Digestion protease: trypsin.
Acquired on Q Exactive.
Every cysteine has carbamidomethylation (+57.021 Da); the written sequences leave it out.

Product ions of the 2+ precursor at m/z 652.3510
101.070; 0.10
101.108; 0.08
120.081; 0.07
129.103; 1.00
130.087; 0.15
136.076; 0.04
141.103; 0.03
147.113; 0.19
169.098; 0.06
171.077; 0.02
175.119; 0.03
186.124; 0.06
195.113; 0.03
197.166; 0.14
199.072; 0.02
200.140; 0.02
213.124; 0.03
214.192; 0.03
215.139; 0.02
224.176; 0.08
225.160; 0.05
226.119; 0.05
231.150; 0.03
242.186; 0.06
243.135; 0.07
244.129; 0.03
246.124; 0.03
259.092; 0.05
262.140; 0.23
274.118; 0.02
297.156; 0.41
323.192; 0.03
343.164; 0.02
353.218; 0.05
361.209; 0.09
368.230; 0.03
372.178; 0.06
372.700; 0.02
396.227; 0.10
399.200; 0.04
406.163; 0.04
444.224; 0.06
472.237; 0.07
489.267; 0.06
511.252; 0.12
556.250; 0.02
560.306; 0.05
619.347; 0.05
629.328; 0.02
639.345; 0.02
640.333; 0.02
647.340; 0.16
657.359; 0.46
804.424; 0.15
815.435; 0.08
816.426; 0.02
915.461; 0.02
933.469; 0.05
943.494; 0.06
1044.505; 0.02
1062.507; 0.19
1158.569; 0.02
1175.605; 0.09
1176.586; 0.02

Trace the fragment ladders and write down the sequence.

The precursor at m/z 652.3510 with charge 2+ has a neutral mass of 1302.687 Da.

The y series goes from the C-terminus, and its starting value is water plus a proton (19.018):
y1 147.113: +128.095 = K
y2 262.140: +115.027 = D
y3 361.209: +99.069 = V
y4 489.267: +128.058 = Q
y5 560.306: +71.039 = A
y6 657.359: +97.053 = P
y7 804.424: +147.065 = F
y8 933.469: +129.045 = E
y9 1062.507: +129.038 = E
y10 1175.605: +113.098 = L/I
The gap from the last y ion to the whole peptide (MH+) is 128.09, which corresponds to K

Stepping through the b ions from the N-terminus, beginning from a proton (1.007):
b2 242.186: +241.179 = possibly K + L/I (order not shown)
b 647.340: +405.154 = an unassigned stretch
b 815.435: +168.095 = possibly A + P (order not shown)
b 943.494: +128.059 = Q
(MH+ - H2O) less the final b ion: 342.19 = possibly R + W (order not shown)

The match is KLEEFPAQVDK (calculated mass 1302.682 Da). The ladders do not distinguish L from I.

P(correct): 99%
Identified fragments: 101.07: immonium Q; 101.11: a1; 120.08: immonium F; 129.10: y1-H2O; 130.09: y1-NH3; 141.10: PA-CO internal; 147.11: y1; 169.10: PA internal; 214.19: a2; 215.14: LE-CO internal; 224.18: b2-H2O; 225.16: b2-NH3; 242.19: b2; 243.14: LE internal; 244.13: y2-H2O; 259.09: EE internal; 262.14: y2; 297.16: PAQ internal; 343.16: QVD internal; 353.22: b3-H2O; 361.21: y3; 372.18: LEE internal; 372.70: b6++; 396.23: PAQV internal; 406.16: EEF internal; 444.22: FPAQ internal; 472.24: y4-NH3; 489.27: y4; 511.25: PAQVD internal; 560.31: y5; 619.35: a5; 629.33: b5-H2O; 639.35: y6-H2O; 640.33: y6-NH3; 647.34: b5; 657.36: y6; 804.42: y7; 815.44: b7; 915.46: y8-H2O; 933.47: y8; 943.49: b8; 1044.51: y9-H2O; 1062.51: y9; 1158.57: y10-NH3; 1175.61: y10